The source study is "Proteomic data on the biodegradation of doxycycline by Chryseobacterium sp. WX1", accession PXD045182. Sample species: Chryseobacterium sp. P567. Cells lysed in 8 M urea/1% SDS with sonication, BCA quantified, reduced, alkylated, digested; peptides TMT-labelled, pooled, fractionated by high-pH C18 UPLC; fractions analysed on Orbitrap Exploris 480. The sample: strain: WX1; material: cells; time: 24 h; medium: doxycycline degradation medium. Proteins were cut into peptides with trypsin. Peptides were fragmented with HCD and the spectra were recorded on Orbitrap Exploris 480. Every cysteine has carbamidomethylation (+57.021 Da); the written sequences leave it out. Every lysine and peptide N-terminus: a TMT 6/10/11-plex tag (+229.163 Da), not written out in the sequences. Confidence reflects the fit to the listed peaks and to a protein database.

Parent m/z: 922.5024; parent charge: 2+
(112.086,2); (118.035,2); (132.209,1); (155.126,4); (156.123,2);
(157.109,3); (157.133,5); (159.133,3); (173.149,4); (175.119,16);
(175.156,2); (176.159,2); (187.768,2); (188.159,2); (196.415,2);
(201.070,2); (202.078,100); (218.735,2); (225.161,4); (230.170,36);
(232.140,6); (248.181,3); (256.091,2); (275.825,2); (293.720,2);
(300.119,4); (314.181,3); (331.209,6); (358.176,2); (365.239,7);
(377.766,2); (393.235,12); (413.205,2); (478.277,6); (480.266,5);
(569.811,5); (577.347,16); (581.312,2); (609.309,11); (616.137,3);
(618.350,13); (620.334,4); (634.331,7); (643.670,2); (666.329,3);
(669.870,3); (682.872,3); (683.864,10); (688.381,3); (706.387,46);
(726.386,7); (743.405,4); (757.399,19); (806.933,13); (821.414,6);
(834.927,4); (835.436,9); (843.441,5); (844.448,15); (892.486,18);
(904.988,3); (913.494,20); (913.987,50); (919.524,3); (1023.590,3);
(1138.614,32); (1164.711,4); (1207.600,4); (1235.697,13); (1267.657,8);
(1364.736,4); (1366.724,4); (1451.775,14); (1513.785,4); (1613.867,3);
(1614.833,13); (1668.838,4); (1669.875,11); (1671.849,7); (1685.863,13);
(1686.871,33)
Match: YSEGKDEVFVGR
Probability: 0.99
Elemental formula: C77[13C]8H132N18[15N]2O25; Calculated mass: 1842.9882 Da; Precursor error: +1.1 ppm; Intensity explained: 58%; Bond coverage: 11 of 11; Neutral mass: 1842.990 Da; Termini: one end was not made by the enzyme
Peak labels:
- 112.086: imm(R-NH3)
- 157.109: y1-H2O
- 175.119: y1
- 230.170: cleaved tag
- 232.140: y2
- 314.181: y3-NH3
- 331.209: y3
- 365.239: a1
- 393.235: b1
- 478.277: y4
- 480.266: b2
- 569.811: b6++
- 577.347: y5
- 581.312: a3
- 609.309: b3
- 618.350: y9++
- 634.331: b7++
- 666.329: b4
- 682.872: y10++
- 683.864: b8++
- 688.381: y6-H2O
- 706.387: y6
- 726.386: y11++
- 757.399: b9++
- 806.933: b10++
- 821.414: y7
- 913.494: parent-H2O++
- 913.987: parent-NH3++
- 1023.590: b5
- 1138.614: b6
- 1235.697: y9
- 1267.657: b7
- 1364.736: y10
- 1366.724: b8
- 1451.775: y11
- 1513.785: b9
- 1669.875: b11